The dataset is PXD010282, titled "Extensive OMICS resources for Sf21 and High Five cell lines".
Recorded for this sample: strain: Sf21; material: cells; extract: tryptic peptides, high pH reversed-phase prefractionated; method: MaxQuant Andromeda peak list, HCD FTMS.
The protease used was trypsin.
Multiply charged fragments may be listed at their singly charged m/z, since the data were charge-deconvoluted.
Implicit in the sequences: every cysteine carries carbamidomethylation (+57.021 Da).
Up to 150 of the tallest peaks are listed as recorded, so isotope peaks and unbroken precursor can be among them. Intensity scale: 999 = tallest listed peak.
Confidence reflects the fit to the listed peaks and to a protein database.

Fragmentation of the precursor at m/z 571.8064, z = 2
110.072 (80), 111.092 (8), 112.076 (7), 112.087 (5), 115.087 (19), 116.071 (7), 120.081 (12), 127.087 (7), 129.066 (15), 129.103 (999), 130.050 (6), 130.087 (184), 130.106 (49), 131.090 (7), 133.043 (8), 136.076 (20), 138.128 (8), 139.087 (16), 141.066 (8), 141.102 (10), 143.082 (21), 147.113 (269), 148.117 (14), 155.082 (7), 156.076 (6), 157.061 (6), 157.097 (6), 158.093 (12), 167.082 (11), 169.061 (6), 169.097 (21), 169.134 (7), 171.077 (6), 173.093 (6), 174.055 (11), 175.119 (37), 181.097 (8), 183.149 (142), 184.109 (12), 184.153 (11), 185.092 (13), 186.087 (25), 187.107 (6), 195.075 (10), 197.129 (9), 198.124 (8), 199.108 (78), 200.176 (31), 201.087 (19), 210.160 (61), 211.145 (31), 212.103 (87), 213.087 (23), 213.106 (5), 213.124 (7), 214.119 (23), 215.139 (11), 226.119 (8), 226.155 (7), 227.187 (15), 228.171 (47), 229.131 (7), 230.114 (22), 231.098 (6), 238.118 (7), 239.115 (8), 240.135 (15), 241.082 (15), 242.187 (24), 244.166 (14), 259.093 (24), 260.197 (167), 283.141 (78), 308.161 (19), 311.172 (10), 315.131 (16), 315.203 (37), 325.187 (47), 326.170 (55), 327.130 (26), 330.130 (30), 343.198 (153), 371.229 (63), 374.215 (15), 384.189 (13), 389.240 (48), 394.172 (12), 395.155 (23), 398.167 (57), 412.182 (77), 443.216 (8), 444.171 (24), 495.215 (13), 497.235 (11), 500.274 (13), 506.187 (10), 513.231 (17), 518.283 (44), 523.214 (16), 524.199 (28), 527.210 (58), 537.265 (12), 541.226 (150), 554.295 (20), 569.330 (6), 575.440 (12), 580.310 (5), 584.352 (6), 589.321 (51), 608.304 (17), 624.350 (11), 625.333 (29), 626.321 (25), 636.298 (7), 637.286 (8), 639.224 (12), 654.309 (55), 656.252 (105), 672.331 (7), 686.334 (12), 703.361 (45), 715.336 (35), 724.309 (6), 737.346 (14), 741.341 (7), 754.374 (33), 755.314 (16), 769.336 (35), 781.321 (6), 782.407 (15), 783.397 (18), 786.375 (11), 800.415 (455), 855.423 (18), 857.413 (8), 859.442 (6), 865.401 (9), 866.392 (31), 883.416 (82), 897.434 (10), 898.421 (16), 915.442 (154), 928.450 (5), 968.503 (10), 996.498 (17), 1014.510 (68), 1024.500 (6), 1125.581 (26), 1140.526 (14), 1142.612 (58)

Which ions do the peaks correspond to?
m/z 147.113: y1
m/z 260.197: y2
m/z 389.240: y3
m/z 518.283: y4
m/z 589.321: y5
m/z 703.361: y6
m/z 800.415: y7
m/z 915.442: y8
m/z 1014.510: y9
m/z 228.171: b2
m/z 343.198: b3
m/z 554.295: b5
m/z 625.333: b6
m/z 754.374: b7
m/z 883.416: b8
m/z 996.498: b9
m/z 129.103: y1-H2O
m/z 130.087: y1-NH3
m/z 242.187: y2-H2O
m/z 371.229: y3-H2O
m/z 500.274: y4-H2O
m/z 686.334: y6-NH3
m/z 782.407: y7-H2O
m/z 897.434: y8-H2O
m/z 898.421: y8-NH3
m/z 210.160: b2-H2O
m/z 211.145: b2-NH3
m/z 325.187: b3-H2O
m/z 326.170: b3-NH3
m/z 537.265: b5-NH3
m/z 608.304: b6-NH3
m/z 737.346: b7-NH3
m/z 865.401: b8-H2O
m/z 866.392: b8-NH3
m/z 200.176: a2
m/z 315.203: a3
m/z 855.423: a8
m/z 968.503: a9
m/z 1142.612: p
m/z 158.093: int. NA-CO
m/z 173.093: int. AE-CO
m/z 184.109: int. PN-CO
m/z 185.092: int. DP-CO
m/z 186.087: int. NA
m/z 201.087: int. AE
m/z 212.103: int. PN
m/z 213.087: int. DP
m/z 231.098: int. EE-CO
m/z 241.082: int. EE-H2O
m/z 259.093: int. EE
m/z 283.141: int. PNA
m/z 315.131: int. NAE
m/z 327.130: int. DPN
m/z 330.130: int. AEE
m/z 398.167: int. DPNA
m/z 412.182: int. PNAE
m/z 443.216: int. AEEI
m/z 444.171: int. NAEE
m/z 541.226: int. PNAEE
m/z 654.309: int. PNAEEI
m/z 130.106: y1-H2O 13C
m/z 131.090: y1-NH3 13C
m/z 148.117: y1 13C
m/z 213.106: int. PN 13C

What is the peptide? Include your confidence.
KVDPNAEEIK 0.99

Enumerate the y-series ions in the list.
y1, y2, y3, y4, y5, y6, y7, y8 and y9.